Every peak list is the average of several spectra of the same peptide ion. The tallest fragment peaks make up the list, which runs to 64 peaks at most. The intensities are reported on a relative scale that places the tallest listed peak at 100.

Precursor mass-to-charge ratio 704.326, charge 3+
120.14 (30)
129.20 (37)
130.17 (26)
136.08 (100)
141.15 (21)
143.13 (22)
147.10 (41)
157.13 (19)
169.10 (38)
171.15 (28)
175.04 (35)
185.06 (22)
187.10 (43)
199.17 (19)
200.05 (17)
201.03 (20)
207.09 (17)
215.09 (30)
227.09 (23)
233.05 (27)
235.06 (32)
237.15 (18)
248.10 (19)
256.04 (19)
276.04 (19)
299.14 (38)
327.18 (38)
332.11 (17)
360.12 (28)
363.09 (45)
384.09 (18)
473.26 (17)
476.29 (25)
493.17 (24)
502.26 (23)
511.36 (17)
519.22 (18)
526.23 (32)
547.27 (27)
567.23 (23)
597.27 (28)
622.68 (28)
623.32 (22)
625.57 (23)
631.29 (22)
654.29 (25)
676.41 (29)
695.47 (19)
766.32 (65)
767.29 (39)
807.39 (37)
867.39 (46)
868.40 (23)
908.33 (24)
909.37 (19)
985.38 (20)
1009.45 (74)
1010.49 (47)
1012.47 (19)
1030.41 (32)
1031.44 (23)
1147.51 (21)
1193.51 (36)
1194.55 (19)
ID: PASAAGAAGM[+15.9949]DSVTTMEAISEK 99%
Molecular formula: C85H143N23O35S2; Residues the ladder does not order: P1-A2, A5-A7, M10-S12
Annotated peaks: 147.10 = y1, 276.04 = y2, 363.09 = y3, 476.29 = y4, 547.27 = y5, 676.41 = y6, 807.39 = y7, 908.33 = y8, 1009.45 = y9, 169.10 = b2, 256.04 = b3, 327.18 = b4, 526.23 = b7, 597.27 = b8, 654.29 = b9, 502.26 = b12++, 985.38 = b12-H2O, 493.17 = b12-H2O++, 141.15 = a2, 299.14 = a4 or b8++, 1010.49 = y9 13C

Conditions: The origin of the sample is Zea mays. Method used for fragmentation: HCD. Fragment m/z values are accurate only to about 0.5.